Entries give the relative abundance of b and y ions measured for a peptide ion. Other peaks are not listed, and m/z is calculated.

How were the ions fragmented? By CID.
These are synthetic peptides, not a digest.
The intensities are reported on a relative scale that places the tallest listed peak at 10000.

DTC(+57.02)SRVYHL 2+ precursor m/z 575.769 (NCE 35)
217.082; 100 (b(2))
269.161; 1200 (y(2))
387.716; 100 (y(6)²⁺)
432.224; 400 (y(3))
467.732; 600 (y(7)²⁺)
510.222; 10000 (b(8)²⁺)
518.256; 3799 (y(8)²⁺)
531.293; 400 (y(4))
620.246; 300 (b(5))
687.394; 200 (y(5))
719.314; 1000 (b(6))
774.426; 500 (y(6))
882.377; 4099 (b(7))
934.456; 300 (y(7))
1019.436; 300 (b(8))

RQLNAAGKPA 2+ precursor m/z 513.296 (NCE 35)
187.108; 3201 (y(2))
257.653; 200 (y(6)²⁺)
315.203; 300 (y(3))
327.688; 200 (b(6)²⁺)
372.224; 100 (y(4))
398.251; 300 (b(3))
420.246; 600 (b(8)²⁺)
435.246; 1400 (y(9)²⁺)
443.261; 200 (y(5))
468.772; 2100 (b(9)²⁺)
583.331; 700 (b(5))
654.368; 3501 (b(6))
711.390; 3501 (b(7))
839.485; 10000 (b(8))

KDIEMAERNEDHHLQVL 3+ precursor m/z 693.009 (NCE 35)
231.170; 345 (y(2))
244.129; 172 (b(2))
359.229; 345 (y(3))
486.256; 172 (b(4))
487.242; 172 (b(8)²⁺)
608.785; 345 (b(10)²⁺)
609.372; 1207 (y(5))
630.826; 345 (y(10)²⁺)
666.298; 7239 (b(11)²⁺)
730.866; 517 (y(12)²⁺)
734.828; 2241 (b(12)²⁺)
746.431; 2931 (y(6))
796.386; 1552 (y(13)²⁺)
803.357; 3104 (b(13)²⁺)
817.376; 345 (b(7))
859.899; 7412 (b(14)²⁺)
861.458; 2931 (y(7))
917.449; 3104 (y(15)²⁺)
923.929; 5690 (b(15)²⁺)
973.477; 1379 (b(8))
974.963; 10000 (y(16)²⁺)

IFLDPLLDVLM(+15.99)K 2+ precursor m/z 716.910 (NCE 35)
261.160; 2900 (b(2))
294.148; 400 (y(2))
374.244; 900 (b(3))
407.232; 800 (y(3))
472.778; 1400 (y(8)²⁺)
489.271; 3501 (b(4))
506.301; 1400 (y(4))
530.291; 400 (y(9)²⁺)
586.324; 1700 (b(5))
621.328; 2200 (y(5))
660.368; 1801 (y(11)²⁺)
699.408; 3899 (b(6))
734.412; 1000 (y(6))
812.492; 1600 (b(7))
847.496; 500 (y(7))
927.519; 1100 (b(8))
944.549; 10000 (y(8))
1026.587; 1100 (b(9))
1059.575; 4399 (y(9))
1139.671; 400 (b(10))
1172.660; 5000 (y(10))
1286.706; 500 (b(11))
1319.728; 200 (y(11))

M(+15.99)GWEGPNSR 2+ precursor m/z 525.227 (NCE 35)
175.119; 300 (y(1))
205.064; 600 (b(2))
262.151; 500 (y(2))
376.194; 200 (y(3))
391.143; 6802 (b(3))
423.199; 900 (y(7)²⁺)
451.709; 200 (y(8)²⁺)
473.247; 2400 (y(4))
520.186; 600 (b(4))
530.268; 2900 (y(5))
577.208; 700 (b(5))
659.311; 10000 (y(6))
674.260; 200 (b(6))
788.303; 300 (b(7))
845.390; 1500 (y(7))
875.335; 200 (b(8))
902.411; 600 (y(8))

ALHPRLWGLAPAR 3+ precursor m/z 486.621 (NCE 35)
175.119; 132 (y(1))
185.128; 263 (b(2))
322.187; 2238 (b(3))
343.209; 527 (y(3))
344.716; 132 (b(6)²⁺)
414.246; 527 (y(4))
419.240; 395 (b(4))
437.756; 395 (b(7)²⁺)
466.267; 658 (b(8)²⁺)
522.809; 263 (b(9)²⁺)
527.330; 132 (y(5))
558.327; 527 (b(10)²⁺)
568.838; 10000 (y(10)²⁺)
584.352; 527 (y(6))
637.367; 5000 (y(11)²⁺)
642.372; 132 (b(12)²⁺)